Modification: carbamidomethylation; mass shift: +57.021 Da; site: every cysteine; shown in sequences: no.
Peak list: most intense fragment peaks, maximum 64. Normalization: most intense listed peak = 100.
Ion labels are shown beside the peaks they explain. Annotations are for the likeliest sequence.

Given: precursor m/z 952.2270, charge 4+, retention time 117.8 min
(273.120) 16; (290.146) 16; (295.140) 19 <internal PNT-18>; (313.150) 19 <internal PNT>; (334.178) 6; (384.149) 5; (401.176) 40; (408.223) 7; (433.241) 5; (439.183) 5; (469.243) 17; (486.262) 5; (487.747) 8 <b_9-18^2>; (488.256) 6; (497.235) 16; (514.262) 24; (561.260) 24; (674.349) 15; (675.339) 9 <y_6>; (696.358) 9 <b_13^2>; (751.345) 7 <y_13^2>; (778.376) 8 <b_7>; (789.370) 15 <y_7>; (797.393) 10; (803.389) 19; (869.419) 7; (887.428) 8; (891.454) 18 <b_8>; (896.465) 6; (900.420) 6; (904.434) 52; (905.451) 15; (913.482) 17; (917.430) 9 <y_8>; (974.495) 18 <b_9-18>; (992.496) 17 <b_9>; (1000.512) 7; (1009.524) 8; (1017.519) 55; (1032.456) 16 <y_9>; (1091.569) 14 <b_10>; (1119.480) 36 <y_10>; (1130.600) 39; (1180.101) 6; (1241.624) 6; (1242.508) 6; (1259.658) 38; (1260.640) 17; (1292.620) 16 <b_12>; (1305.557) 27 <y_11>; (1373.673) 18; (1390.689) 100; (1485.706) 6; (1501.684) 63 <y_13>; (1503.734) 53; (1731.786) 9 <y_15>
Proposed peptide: KSATNFEITVSNVPNTISGIMVPVWSDQNGQDDIK as its M+1 isotope (about even); alternatively KSATNFELTVSNVPNTISGIMVPVWSDQNGQDDIK as its M+1 isotope (about even)
Observed mass: 3804.879 Da (M+1 peak)

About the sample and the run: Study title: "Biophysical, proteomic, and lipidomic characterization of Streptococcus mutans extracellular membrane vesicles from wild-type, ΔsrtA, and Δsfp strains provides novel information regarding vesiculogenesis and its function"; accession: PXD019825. The sample material stems from Streptococcus mutans serotype C. Recorded for this sample: material: cytoplasmic membrane; medium: Terleckyj defined medium; genotype: sfp deletion. Enzymatic digestion was performed using trypsin. The mass spectrometer used for acquisition was Q Exactive HF.